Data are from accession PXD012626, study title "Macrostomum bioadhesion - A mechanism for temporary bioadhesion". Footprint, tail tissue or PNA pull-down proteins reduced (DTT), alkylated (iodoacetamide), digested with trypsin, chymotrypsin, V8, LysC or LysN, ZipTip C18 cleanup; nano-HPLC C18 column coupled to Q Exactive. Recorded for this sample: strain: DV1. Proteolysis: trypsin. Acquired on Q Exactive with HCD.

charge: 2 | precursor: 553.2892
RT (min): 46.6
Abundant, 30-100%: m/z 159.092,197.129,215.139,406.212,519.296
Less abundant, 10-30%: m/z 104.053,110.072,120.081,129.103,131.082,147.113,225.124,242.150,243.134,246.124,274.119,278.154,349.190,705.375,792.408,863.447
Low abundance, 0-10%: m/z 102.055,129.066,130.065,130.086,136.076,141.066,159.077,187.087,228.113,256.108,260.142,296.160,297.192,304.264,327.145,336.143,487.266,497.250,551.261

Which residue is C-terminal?
K (lysine).

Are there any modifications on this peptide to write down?
The answer is no.

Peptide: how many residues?
Length: 10 residues.

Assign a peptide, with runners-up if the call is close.
* ELASWLGAMK (99%)

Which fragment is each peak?
215.139 → a(2)
159.092 → imm(W)
406.212 → y(4)
519.296 → y(5)
863.447 → y(8)
792.408 → y(7)
278.154 → y(2)
705.375 → y(6)
147.113 → y(1)
243.134 → b(2)
129.103 → y(1)-H2O
131.082 → int(AS-CO)
242.150 → int(LGA)
225.124 → b(2)-H2O
274.119 → int(SW)
349.190 → y(3)
246.124 → int(SW-CO)
104.053 → imm(M)
102.055 → a(1)
141.066 → int(AS-H2O)
130.086 → y(1)-NH3
159.077 → int(AS)
296.160 → b(3)-H2O
129.066 → int(GA)
256.108 → int(SW-H2O)
260.142 → y(2)-H2O